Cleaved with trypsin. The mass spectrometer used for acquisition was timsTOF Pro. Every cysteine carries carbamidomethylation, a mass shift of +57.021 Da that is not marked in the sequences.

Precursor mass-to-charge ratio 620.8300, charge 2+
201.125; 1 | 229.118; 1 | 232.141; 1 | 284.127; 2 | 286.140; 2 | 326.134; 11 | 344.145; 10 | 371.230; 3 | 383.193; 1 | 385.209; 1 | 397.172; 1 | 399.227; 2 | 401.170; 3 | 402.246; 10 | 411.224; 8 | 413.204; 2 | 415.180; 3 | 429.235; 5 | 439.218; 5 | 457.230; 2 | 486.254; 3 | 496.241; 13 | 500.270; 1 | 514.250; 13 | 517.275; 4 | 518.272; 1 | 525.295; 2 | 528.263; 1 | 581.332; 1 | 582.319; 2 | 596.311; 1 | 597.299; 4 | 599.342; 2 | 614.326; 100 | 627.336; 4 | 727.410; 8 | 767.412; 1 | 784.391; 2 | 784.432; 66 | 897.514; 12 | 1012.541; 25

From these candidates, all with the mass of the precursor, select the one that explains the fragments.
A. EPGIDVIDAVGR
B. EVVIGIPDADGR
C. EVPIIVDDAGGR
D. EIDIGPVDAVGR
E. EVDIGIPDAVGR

Selected: E, EVDIGIPDAVGR. A count of matched b and y ions gives 4 for A, 3 for B, 3 for C, 4 for D and 13 for E.

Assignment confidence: 0.90
Other possibilities: EVDLGIPDAVGR (0.10)
Identified fragments (top candidate): 232.141 is y2, 402.246 is y4, 517.275 is y5, 614.326 is y6, 727.410 is y7, 784.432 is y8, 897.514 is y9, 1012.541 is y10, 229.118 is b2, 344.145 is b3, 457.230 is b4, 514.250 is b5, 627.336 is b6, 596.311 is y6-H2O, 597.299 is y6-NH3, 767.412 is y8-NH3, 326.134 is b3-H2O, 439.218 is b4-H2O, 496.241 is b5-H2O, 201.125 is a2, 429.235 is a4, 486.254 is a5, 599.342 is a6, 284.127 is internal-PDA, 286.140 is internal-DIG, 383.193 is internal-GIPD, 385.209 is internal-VDIG, 399.227 is internal-DIGI